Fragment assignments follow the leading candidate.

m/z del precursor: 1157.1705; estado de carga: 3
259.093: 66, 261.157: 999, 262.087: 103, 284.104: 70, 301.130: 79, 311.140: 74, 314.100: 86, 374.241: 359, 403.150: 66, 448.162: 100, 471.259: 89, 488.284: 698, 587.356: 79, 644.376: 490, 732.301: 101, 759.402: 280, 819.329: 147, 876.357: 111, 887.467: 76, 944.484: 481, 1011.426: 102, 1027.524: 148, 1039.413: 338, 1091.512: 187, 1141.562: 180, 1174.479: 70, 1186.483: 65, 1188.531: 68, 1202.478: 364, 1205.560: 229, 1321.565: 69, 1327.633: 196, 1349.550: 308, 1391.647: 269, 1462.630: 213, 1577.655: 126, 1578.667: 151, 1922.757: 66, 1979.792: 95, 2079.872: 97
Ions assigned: {"261.157": "y(3) +GGK", "374.241": "y(4) +L", "488.284": "y(5) +N", "587.356": "y(6) +V", "644.376": "y(7) +G", "759.402": "y(8) +D", "887.467": "y(9) +Q", "944.484": "y(10) +G", "1091.512": "y(11) +M[Oxidation]", "1205.560": "y(12) +N", "1391.647": "y(13) +W", "732.301": "b(6)", "819.329": "b(7) +S", "876.357": "b(8) +G", "1039.413": "b(9) +Y", "1202.478": "b(10) +Y", "1349.550": "b(11) +F", "1462.630": "b(12) +I", "1577.655": "b(13) +D", "1922.757": "b(16) +SEE", "1979.792": "b(17) +G", "471.259": "y(5)-NH3", "1027.524": "y(11)-CH4SO", "1141.562": "y(12)-CH4SO", "1188.531": "y(12)-NH3", "1011.426": "a(9)", "1174.479": "a(10)", "259.093": "int EE", "262.087": "int NM[Oxidation]", "301.130": "int WN", "311.140": "int YF", "403.150": "int SEEG", "1578.667": "b(13) M+1"}
Best candidate: YDQTSHSGYYFIDSEEGVWNM[Oxidation]GQDGVNLGGK (confidence 0.99)
PTMs: oxidation on M21; Theoretical neutral mass: 3468.4841 Da; Error: +1.6 ppm; Cleavages seen: 21 of 30; From protein: Glutamine synthetase (glnA, A0A0K2G9R8); Position in protein: 141-171; Species: Nitrospira moscoviensis

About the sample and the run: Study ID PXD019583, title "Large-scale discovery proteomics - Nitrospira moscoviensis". The sample derives from Nitrospira moscoviensis. The sample: strain: M-1; genome: NZ_CP011801.1; material: cells; medium: NOB mineral salts medium with nitrite; setting: membrane bioreactor, steady state; extract: membrane protein fraction (DDM solubilised). The proteins underwent trypsin digestion. Measurements were performed with Q Exactive as the instrument.